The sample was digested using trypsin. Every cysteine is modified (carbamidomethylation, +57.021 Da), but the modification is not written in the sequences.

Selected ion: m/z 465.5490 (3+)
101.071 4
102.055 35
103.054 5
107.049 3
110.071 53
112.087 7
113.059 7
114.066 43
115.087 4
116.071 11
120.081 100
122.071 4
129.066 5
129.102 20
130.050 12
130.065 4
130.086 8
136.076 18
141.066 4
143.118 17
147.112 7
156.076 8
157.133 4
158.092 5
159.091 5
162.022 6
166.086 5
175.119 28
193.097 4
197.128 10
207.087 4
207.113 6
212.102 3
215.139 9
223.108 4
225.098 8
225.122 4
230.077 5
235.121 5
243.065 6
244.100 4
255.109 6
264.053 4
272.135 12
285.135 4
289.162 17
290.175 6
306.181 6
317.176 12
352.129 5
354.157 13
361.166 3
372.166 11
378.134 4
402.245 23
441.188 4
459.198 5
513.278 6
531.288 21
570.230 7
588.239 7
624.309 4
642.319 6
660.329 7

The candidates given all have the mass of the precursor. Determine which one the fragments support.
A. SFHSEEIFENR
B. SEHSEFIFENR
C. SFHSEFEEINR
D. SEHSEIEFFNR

Answer: C (SFHSEFEEINR). Matched b and y fragment ions: 5 for A, 2 for B, 8 for C and 2 for D.

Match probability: 99%
Assigned peaks: 175.12 is y1+ +R, 289.16 is y2+ +N, 402.25 is y3+ +I, 531.29 is y4+ +E, 660.33 is y5+ +E, 372.17 is b3+ +SFH, 459.20 is b4+ +S, 588.24 is b5+ +E, 158.09 is y1-NH3+, 272.14 is y2-NH3+, 513.28 is y4-H2O+, 642.32 is y5-H2O+, 354.16 is b3-H2O+, 441.19 is b4-H2O+, 570.23 is b5-H2O+, 207.11 is a2+, 207.09 is internal-HS-H2O, 225.10 is internal-HS, 285.14 is internal-FH, 102.06 is imm E, 110.07 is imm H, 112.09 is imm R-NH3, 120.08 is imm F